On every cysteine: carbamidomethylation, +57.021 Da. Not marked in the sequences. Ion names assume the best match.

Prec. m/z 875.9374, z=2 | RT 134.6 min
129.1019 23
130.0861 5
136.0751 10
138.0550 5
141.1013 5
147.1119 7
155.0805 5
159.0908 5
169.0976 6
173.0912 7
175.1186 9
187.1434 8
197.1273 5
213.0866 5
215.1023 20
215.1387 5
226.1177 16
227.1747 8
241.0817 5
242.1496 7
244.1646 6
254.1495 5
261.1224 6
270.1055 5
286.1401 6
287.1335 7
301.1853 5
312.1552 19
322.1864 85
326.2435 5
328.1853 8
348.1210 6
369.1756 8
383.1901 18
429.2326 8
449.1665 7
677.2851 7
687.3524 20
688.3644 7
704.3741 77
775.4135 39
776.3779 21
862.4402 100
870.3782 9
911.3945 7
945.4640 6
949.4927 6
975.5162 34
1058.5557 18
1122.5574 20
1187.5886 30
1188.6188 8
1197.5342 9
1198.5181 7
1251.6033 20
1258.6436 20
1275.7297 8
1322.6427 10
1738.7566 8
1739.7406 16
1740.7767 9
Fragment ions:
y1 175.1186
y2 322.1864
y6 704.3741
y7 775.4135
y8 862.4402
y9 975.5162
y10 1122.5574
y11 1251.6033
y12 1322.6427
b2 215.1023
b3 328.1853
b4 429.2326
y6-NH3 687.3524
y10-CH4SO 1058.5557
y12-CH4SO 1258.6436
internal AP-CO 141.1013
internal TA-H2O 155.0805
internal AP 169.0976
internal TA 173.0912
internal LT-CO 187.1434
internal LT-H2O 197.1273
internal LT 215.1387
internal LGD 286.1401
internal AEM(ox) 348.1210
internal PLGD 383.1901
internal TAEM(ox) 449.1665
Peptide call: VDLTAEM(ox)ISAPLGDFR
P(correct): 99%
Other possibilities: n/a
Elemental formula: C76H123N19O26S | Bond coverage: 11 of 15 | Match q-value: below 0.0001 | Protein match: CDC42 effector protein 4 (CDC42EP4, F7F354) | Species: Macaca mulatta | Neutral mass: 1749.860 Da | Residues the ladder does not order: V1-D2, P11-D14

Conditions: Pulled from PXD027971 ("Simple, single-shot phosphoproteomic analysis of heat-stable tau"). Species listed for the study: Macaca mulatta and Rattus norvegicus. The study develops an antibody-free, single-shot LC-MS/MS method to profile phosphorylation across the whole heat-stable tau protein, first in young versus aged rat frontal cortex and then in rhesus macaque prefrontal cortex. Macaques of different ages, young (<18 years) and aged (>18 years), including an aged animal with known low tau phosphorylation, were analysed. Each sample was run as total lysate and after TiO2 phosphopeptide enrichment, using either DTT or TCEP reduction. The sample: material: dorsolateral prefrontal cortex; time: 15.5 years of age; age group: young; extract: heat-stable fraction, total lysate (unenriched). Peptides were generated by digestion with trypsin. Note that the instrument was Q Exactive.